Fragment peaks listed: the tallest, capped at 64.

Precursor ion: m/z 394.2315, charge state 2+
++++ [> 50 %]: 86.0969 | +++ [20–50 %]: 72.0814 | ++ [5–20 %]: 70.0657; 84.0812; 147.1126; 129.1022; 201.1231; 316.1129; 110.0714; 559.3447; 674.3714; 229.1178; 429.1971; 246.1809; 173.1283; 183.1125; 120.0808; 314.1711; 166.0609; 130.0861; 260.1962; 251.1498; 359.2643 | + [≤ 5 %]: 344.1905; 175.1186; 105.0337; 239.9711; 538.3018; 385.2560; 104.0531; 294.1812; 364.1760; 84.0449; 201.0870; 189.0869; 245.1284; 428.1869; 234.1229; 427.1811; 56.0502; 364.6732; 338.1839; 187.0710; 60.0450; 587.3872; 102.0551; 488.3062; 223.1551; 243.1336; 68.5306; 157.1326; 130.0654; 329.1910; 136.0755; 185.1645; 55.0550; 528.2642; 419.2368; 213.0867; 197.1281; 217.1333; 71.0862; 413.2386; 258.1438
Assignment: LDAELVK (fairly confident, 90%)
Chemical formula: C35H62N8O12
Calculated mass: 786.4487 Da
Precursor mass error: -0.3 ppm
Cleavages seen: 6 of 6
Fragment matches:
147.11,y1 +K
246.18,y2 +V
359.26,y3 +L
488.31,y4 +E
559.34,y5 +A
674.37,y6 +D
229.12,b2 +LD
429.20,b4 +AE
129.10,y1-H2O
130.09,y1-NH3
201.12,a2
187.07,internal-DA
201.09,internal-AE
243.13,internal-EL
314.17,internal-AEL
316.11,internal-DAE
413.24,internal-AELV
72.08,Imm-V
84.04,Imm-E-H2O
84.08,Imm-K-NH3
86.10,Imm-L/I
102.06,Imm-E

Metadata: The study's record names Homo sapiens and Mus musculus. The proteins were cleaved with trypsin. Mass spectrometer: Q Exactive.